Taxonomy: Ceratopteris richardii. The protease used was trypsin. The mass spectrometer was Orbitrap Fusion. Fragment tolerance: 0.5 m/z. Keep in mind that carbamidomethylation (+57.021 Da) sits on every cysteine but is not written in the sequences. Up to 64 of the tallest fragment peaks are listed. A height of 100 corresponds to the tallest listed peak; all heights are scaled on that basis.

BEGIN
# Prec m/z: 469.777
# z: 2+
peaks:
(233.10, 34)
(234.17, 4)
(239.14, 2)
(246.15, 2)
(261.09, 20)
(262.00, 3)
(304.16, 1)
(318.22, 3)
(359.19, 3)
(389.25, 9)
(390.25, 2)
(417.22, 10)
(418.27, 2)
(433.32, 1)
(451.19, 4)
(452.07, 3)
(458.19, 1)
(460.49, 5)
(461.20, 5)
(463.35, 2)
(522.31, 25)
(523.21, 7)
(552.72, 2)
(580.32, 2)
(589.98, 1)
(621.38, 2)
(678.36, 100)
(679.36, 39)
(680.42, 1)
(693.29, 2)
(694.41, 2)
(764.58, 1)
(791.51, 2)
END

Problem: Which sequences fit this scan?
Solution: FIGVYLAR
Certainty: very strong, 99%
Other contenders: none

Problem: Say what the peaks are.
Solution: 233.10 (a2) | 246.15 (y2) | 261.09 (b2) | 318.22 (b3) | 359.19 (y3) | 389.25 (a4) | 417.22 (b4) | 418.27 (b4 M+1) | 522.31 (y4) | 523.21 (y4 M+1) | 580.32 (b5) | 621.38 (y5) | 678.36 (y6) | 679.36 (y6 M+1) | 693.29 (b6)

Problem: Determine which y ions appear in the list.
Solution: y2, y3, y4, y5 and y6.

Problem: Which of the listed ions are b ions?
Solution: b2, b3, b4, b5 and b6.